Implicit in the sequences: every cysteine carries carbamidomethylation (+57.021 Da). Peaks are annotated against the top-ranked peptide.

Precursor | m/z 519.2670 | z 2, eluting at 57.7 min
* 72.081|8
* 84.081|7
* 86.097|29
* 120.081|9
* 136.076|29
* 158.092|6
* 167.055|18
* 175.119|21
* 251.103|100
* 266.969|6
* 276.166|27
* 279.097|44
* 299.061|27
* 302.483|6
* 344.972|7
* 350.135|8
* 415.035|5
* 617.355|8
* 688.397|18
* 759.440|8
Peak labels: a2 at 251.103, b2 at 279.097, Y immonium at 136.076, L/I immonium at 86.097, y2 at 276.166, y1 at 175.119, y6 at 688.397, V immonium at 72.081, b3 at 350.135, y5 at 617.355, y7 at 759.440, y1-NH3 at 158.092
Candidate sequences: {"DYAAVLETR": "99%"}
PTMs: none
Chemical formula: C45H72N12O16
Monoisotopic mass: 1036.5189 Da
Error: +0.5 ppm
Bond coverage: 5 of 8
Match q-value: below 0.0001
Observed mass: 1036.519 Da
Order not fixed by the main ion series: D1-Y2, V5-E7

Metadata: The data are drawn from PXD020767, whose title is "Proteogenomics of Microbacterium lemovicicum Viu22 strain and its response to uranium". Biological source: Microbacterium sp. LEw-1055. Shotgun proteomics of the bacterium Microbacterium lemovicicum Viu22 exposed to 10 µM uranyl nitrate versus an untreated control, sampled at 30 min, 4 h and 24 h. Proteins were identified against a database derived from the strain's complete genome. Conditions of this sample: strain: Viu22. Protein cleavage by trypsin. Spectrometer: Q Exactive HF.